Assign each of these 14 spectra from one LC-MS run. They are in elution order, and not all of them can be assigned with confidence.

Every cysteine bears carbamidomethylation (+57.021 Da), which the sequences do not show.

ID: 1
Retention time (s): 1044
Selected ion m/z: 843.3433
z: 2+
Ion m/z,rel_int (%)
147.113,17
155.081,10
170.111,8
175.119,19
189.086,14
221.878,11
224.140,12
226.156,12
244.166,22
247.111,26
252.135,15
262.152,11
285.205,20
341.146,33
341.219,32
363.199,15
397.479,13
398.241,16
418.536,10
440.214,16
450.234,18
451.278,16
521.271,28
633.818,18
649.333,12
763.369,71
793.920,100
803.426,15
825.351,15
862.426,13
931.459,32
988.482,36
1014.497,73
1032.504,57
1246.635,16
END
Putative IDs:
1. TSTS[Phospho]VTS[Phospho]VNQASTSR: 0.45
2. TST[Phospho]SVTS[Phospho]VNQASTSR: 0.40
3. TS[Phospho]TSVTS[Phospho]VNQASTSR: 0.05
Localization is not certain.
Organism: Mus musculus
Neutral mass: 1684.672 Da
Peak labels (top candidate): 175.119 = y1, 262.152 = y2, 363.199 = y3, 450.234 = y4, 521.271 = y5, 649.333 = y6, 763.369 = y7, 862.426 = y8, 189.086 = b2, 931.459 = y9-H3PO4, 1032.504 = y10-H3PO4, 825.351 = b8-H3PO4

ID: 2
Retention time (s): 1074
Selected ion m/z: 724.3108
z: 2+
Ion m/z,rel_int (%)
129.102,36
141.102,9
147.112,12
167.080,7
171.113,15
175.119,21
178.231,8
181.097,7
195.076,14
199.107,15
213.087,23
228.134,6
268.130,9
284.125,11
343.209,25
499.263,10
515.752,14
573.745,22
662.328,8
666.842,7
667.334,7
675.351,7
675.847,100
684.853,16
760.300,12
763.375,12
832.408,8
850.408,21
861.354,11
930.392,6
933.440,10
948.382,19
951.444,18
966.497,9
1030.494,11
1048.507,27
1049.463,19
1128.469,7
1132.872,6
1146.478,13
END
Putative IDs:
1. ETAPTSTYSS[Phospho]PAR: 0.85
2. ETAPTSTYS[Phospho]SPAR: 0.15
Localization is not certain.
Matched intensity: 45%
Cleavages seen: 6 of 12
Organism: Mus musculus
Neutral mass: 1446.607 Da
Peak labels (top candidate): 175.119 = y1, 343.209 = y3, 760.300 = y6, 861.354 = y7, 948.382 = y8, 1146.478 = y10, 573.745 = y10^2, 499.263 = y5-H3PO4, 662.328 = y6-H3PO4, 763.375 = y7-H3PO4, 850.408 = y8-H3PO4, 1048.507 = y10-H3PO4, 1128.469 = y10-H2O, 213.087 = b2-H2O, 284.125 = b3-H2O, 171.113 = internal-PT-CO, 181.097 = internal-PT-H2O, 199.107 = internal-PT

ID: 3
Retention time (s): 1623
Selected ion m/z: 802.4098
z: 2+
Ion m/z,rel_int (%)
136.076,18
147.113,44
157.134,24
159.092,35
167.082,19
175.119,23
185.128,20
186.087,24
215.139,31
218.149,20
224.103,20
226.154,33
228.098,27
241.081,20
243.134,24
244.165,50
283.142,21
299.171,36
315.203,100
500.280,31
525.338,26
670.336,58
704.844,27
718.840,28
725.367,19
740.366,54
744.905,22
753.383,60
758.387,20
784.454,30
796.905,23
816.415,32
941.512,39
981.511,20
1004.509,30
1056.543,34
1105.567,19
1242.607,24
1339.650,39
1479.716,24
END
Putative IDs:
1. ALNAETPKSS[Phospho]PLPAK: 0.65
2. ALNAETPKS[Phospho]SPLPAK: 0.30
Localization is not certain.
Organism: Mus musculus
Neutral mass: 1602.805 Da
Peak labels (top candidate): 147.113 = y1, 218.149 = y2, 315.203 = y3, 525.338 = y5, 1004.509 = y9, 1105.567 = y10, 185.128 = b2, 299.171 = b3, 157.134 = a2

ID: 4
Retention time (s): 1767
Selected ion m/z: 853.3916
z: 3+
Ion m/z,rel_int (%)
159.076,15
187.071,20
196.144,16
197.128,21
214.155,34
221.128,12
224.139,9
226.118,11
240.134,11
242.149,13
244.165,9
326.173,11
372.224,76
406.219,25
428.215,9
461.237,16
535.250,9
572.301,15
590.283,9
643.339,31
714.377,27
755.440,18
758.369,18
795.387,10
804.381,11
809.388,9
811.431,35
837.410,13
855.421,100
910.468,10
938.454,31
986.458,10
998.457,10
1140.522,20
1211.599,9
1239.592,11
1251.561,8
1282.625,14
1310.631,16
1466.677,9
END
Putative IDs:
1. QLTFTAEDSGKESKT[Phospho]PPAEGQEK: 0.80
2. QLTFTAEDSGKES[Phospho]KTPPAEGQEK: 0.05
Localization is not certain.
Organism: Mus musculus
Neutral mass: 2557.153 Da
Peak labels (top candidate): 461.237 = y4, 590.283 = y5, 758.369 = y7, 855.421 = y8, 428.215 = y8^2, 1251.561 = y11, 242.149 = b2, 837.410 = y8-H2O, 938.454 = y9-H3PO4, 1282.625 = y12-H3PO4, 224.139 = b2-H2O, 326.173 = b3-NH3, 214.155 = a2

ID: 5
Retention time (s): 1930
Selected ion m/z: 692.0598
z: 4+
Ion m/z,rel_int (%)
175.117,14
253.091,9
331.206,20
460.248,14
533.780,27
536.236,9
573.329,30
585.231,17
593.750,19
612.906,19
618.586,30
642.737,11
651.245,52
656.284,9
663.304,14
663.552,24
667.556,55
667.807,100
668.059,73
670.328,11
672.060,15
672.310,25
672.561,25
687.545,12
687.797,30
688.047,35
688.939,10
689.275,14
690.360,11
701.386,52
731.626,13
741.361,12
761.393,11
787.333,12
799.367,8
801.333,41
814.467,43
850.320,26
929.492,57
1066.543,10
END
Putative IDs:
1. RTGESARS[Phospho]EDDAASGEHDIQIEGVR: 0.30
2. RT[Phospho]GESARSEDDAASGEHDIQIEGVR: 0.30
3. RTGES[Phospho]ARSEDDAASGEHDIQIEGVR: 0.25
Localization is not certain.
Organism: Mus musculus
Neutral mass: 2764.210 Da
Peak labels (top candidate): 175.117 = y1, 331.206 = y3, 460.248 = y4, 573.329 = y5, 701.386 = y6, 814.467 = y7, 929.492 = y8, 1066.543 = y9, 533.780 = y9^2, 670.328 = y12^2, 741.361 = y14^2, 585.231 = b10^2, 642.737 = b11^2, 850.320 = b16^2, 612.906 = b17^3, 651.245 = b18^3, 688.939 = b19^3, 731.626 = b20^3, 536.236 = b10-H3PO4^2, 593.750 = b11-H3PO4^2, 801.333 = b16-H3PO4^2, 667.556 = precursor-H3PO4^4, 687.545 = precursor-H2O^4, 687.797 = precursor-NH3^4, 253.091 = internal-HD, 667.807 = precursor-H3PO4^4+i, 668.059 = precursor-H3PO4^4+2i, 688.047 = precursor-NH3^4+i, 689.275 = b19^3+i

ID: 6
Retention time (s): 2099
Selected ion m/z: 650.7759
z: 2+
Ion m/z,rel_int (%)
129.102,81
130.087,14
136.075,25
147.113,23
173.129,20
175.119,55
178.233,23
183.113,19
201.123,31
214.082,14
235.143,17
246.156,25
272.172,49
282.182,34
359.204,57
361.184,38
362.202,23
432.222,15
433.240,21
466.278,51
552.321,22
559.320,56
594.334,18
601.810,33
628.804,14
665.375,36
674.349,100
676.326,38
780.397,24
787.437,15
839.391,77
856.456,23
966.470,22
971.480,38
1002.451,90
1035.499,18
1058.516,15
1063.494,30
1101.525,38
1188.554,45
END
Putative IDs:
1. GSSDS[Phospho]LDSLSPR: 0.98
Matched intensity: 30%
Cleavages seen: 6 of 11
Organism: Mus musculus
Neutral mass: 1299.537 Da
Peak labels: 175.119 = y1, 272.172 = y2, 359.204 = y3, 559.320 = y5, 674.349 = y6, 787.437 = y7, 856.456 = y8-H3PO4, 971.480 = y9-H3PO4, 1058.516 = y10-H3PO4, 214.082 = b3-H2O
Further peaks fit a co-eluting peptide: ISVYYNEATGGK, charge 2, m/z 651.32; its peaks: 147.113 = y1, 201.123 = b2, 362.202 = y4, 433.240 = y5, 676.326 = y7, 839.391 = y8, 1002.451 = y9, 1101.525 = y10, 1188.554 = y11

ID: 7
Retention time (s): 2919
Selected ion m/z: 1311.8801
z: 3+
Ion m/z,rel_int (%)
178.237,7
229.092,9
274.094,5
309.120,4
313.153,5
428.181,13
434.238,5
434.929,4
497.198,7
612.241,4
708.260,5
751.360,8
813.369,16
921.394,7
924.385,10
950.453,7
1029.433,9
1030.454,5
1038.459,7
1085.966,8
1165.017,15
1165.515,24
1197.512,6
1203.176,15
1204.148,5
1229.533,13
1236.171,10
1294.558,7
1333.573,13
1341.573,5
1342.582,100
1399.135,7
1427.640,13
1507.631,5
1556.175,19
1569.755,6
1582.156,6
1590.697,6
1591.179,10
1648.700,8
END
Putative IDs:
1. NNPSQDS[Phospho]PCGLPEEGTLSETDRETCEQASTESATR: 0.85
2. NNPS[Phospho]QDSPCGLPEEGTLSETDRETCEQASTESATR: 0.05
Localization is not certain.
Matched intensity: 69%
Cleavages seen: 15 of 34
Organism: Mus musculus
Neutral mass: 3932.618 Da
Peak labels (top candidate): 434.238 = y4, 751.360 = y7, 950.453 = y9, 813.369 = y14^2, 921.394 = y16^2, 1029.433 = y18^2, 1085.966 = y19^2, 1165.017 = y21^2, 1229.533 = y22^2, 1342.582 = y24^2, 1399.135 = y25^2, 1427.640 = y26^2, 1507.631 = y27^2, 1556.175 = y28^2, 229.092 = b2, 1333.573 = y24-H2O^2, 1590.697 = y29-H3PO4^2, 309.120 = b3-NH3, 428.181 = internal-PSQD, 1165.515 = y21^2+i

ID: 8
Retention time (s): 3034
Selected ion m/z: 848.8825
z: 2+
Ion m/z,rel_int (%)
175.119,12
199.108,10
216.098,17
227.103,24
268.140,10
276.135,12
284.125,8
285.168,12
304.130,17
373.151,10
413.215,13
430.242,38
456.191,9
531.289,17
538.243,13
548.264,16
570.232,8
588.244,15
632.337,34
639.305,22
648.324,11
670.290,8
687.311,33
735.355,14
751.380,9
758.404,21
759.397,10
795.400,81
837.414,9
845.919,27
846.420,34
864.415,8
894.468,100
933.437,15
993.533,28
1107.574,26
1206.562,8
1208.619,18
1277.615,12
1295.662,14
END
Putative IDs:
1. SS[Phospho]FSTNVVYTTPGTR: 0.60
2. S[Phospho]SFSTNVVYTTPGTR: 0.35
Localization is not certain.
Organism: Mus musculus
Neutral mass: 1695.750 Da
Peak labels (top candidate): 175.119 = y1, 430.242 = y4, 531.289 = y5, 632.337 = y6, 795.400 = y7, 894.468 = y8, 993.533 = y9, 1107.574 = y10, 1208.619 = y11, 1295.662 = y12, 648.324 = y12^2, 413.215 = y4-NH3, 304.130 = b3-H3PO4, 199.108 = internal-TP, 216.098 = internal-TN

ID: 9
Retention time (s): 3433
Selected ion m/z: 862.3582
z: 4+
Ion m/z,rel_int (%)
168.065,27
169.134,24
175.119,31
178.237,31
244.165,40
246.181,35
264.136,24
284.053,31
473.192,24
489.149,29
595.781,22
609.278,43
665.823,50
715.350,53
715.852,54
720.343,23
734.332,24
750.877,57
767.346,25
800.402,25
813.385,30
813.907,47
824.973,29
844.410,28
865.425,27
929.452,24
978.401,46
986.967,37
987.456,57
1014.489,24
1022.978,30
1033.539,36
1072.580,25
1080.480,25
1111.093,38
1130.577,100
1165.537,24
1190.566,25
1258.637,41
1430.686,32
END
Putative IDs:
1. CGSGPVHISGQHLVAVEEDAES[Phospho]EDEDEEDVK: 0.90
Matched intensity: 38%
Cleavages seen: 11 of 30
Organism: Mus musculus
Neutral mass: 3445.404 Da
Peak labels: 246.181 = y2, 734.332 = y6, 978.401 = y8, 1080.480 = b11, 609.278 = b12^2, 665.823 = b13^2, 715.350 = b14^2, 750.877 = b15^2, 800.402 = b16^2, 929.452 = b18^2, 986.967 = b19^2, 473.192 = internal-VEED, 489.149 = internal-EDED, 715.852 = b14^2+i

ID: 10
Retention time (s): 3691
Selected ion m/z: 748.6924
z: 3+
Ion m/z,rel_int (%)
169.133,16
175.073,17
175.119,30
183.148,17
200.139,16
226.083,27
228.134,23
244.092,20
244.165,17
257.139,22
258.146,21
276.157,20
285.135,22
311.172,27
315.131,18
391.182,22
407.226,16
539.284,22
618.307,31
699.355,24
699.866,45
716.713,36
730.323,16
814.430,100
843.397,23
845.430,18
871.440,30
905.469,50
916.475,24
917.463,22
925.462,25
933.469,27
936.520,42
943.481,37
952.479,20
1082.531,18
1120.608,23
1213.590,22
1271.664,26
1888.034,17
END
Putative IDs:
1. SSS[Phospho]APNVHINTIEPVNIDEK: 0.70
2. S[Phospho]SSAPNVHINTIEPVNIDEK: 0.10
3. SS[Phospho]SAPNVHINTIEPVNIDEK: 0.10
Localization is not certain.
Organism: Mus musculus
Neutral mass: 2243.055 Da
Peak labels (top candidate): 276.157 = y2, 391.182 = y3, 618.307 = y5, 814.430 = y7, 943.481 = y8, 1271.664 = y11, 916.475 = y16^2, 175.073 = b2, 258.146 = y2-H2O, 699.355 = y6-H2O, 925.462 = y8-H2O, 244.092 = b3-H3PO4, 315.131 = b4-H3PO4, 311.172 = internal-PNV, 539.284 = internal-PVNID

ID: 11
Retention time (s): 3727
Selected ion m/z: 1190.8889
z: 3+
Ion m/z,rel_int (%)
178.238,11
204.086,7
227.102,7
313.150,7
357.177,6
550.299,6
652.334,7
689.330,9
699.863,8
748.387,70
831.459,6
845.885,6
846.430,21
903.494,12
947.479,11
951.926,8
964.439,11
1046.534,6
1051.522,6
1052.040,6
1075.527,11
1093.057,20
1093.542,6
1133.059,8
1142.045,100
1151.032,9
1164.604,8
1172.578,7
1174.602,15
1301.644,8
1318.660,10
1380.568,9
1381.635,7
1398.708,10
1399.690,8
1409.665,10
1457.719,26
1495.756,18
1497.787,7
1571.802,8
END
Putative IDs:
1. RPPGVHNSAYIGCPS[Phospho]DPDLPADVQTPSSTELGR: 0.80
2. RPPGVHNS[Phospho]AYIGCPSDPDLPADVQTPSSTELGR: 0.10
Localization is not certain.
Neutral mass: 3569.645 Da
Peak labels (top candidate): 846.430 = y8, 947.479 = y9, 1075.527 = y10, 1174.602 = y11, 1457.719 = y14, 1409.665 = b13, 845.885 = b16-H3PO4^2, 951.926 = b18-H3PO4^2

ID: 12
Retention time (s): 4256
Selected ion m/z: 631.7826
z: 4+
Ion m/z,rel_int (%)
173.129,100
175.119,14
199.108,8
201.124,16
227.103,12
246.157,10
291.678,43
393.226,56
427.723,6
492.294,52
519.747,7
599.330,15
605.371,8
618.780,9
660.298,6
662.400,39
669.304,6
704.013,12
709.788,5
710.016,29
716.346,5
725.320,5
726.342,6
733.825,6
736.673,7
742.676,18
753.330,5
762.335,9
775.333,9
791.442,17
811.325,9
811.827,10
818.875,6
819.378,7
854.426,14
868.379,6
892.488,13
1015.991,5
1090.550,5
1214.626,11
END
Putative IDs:
1. SLPELDRDKS[Phospho]DS[Phospho]ETEGLVFAR: 0.85
2. S[Phospho]LPELDRDKSDS[Phospho]ETEGLVFAR: 0.10
Localization is not certain.
Matched intensity: 57%
Cleavages seen: 8 of 20
Organism: Mus musculus
Neutral mass: 2523.101 Da
Peak labels (top candidate): 175.119 = y1, 246.157 = y2, 393.226 = y3, 492.294 = y4, 662.400 = y6, 791.442 = y7, 892.488 = y8, 775.333 = y19^3, 201.124 = b2, 1090.550 = y10-H3PO4, 173.129 = a2, 199.108 = internal-PE-CO, 227.103 = internal-PE, 726.342 = internal-PELDRD

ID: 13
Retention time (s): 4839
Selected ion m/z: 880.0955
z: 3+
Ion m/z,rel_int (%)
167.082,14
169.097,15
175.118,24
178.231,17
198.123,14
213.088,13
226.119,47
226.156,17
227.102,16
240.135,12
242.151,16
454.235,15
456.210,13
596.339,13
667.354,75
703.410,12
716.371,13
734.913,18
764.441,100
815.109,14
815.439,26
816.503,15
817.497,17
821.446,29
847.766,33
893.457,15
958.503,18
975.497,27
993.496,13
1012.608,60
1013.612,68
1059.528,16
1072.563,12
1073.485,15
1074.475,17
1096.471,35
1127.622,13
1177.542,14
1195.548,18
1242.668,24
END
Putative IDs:
1. APTTRGT[Phospho]PQT[Phospho]PKDDPVLTLLSNR: 0.65
2. APT[Phospho]TRGTPQT[Phospho]PKDDPVLTLLSNR: 0.15
3. APTT[Phospho]RGTPQT[Phospho]PKDDPVLTLLSNR: 0.10
Localization is not certain.
Organism: Mus musculus
Neutral mass: 2637.265 Da
Peak labels (top candidate): 175.118 = y1, 703.410 = y6, 816.503 = y7, 1012.608 = y9, 1242.668 = y11, 169.097 = b2, 667.354 = b7-H3PO4, 1073.485 = b10-H3PO4, 242.151 = a3, 456.210 = internal-PKDD, 1013.612 = y9+i

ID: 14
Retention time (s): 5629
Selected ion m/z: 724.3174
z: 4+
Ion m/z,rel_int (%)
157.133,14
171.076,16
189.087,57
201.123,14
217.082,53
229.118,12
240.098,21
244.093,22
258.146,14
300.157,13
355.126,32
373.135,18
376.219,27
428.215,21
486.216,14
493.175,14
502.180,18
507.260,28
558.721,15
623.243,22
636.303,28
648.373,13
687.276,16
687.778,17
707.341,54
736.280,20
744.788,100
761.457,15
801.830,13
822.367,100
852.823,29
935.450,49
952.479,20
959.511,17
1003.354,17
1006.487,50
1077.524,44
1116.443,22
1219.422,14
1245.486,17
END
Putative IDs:
1. SEPSS[Phospho]PDHGSSAIEQDLAALDAEMTQK: 0.55
2. SEPSSPDHGS[Phospho]SAIEQDLAALDAEMTQK: 0.15
3. SEPS[Phospho]SPDHGSSAIEQDLAALDAEMTQK: 0.15
4. SEPSSPDHGSS[Phospho]AIEQDLAALDAEMTQK: 0.05
Localization is not certain.
Neutral mass: 2893.240 Da
Peak labels (top candidate): 376.219 = y3, 507.260 = y4, 636.303 = y5, 707.341 = y6, 822.367 = y7, 935.450 = y8, 1006.487 = y9, 1077.524 = y10, 217.082 = b2, 1219.422 = b12, 852.823 = b16^2, 258.146 = y2-NH3, 189.087 = a2, 201.123 = internal-DL-CO, 229.118 = internal-DL, 244.093 = internal-QD, 300.157 = internal-DLA, 355.126 = internal-EQD-H2O, 373.135 = internal-EQD, 428.215 = internal-QDLA, 486.216 = internal-IEQD

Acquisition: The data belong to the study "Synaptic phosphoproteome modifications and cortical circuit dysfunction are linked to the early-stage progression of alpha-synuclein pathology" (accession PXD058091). Organism of origin: Mus musculus. Recorded for this sample: strain: C57; material: sensorimotor cortex homogenate; treatment: alpha-synuclein preformed fibrils; time: 3 months post-injection; extract: phosphopeptide enrichment (PolyMAC). Enzymatic digestion was performed using trypsin. The measurements used Orbitrap Fusion Lumos as the mass spectrometer and HCD for fragmentation.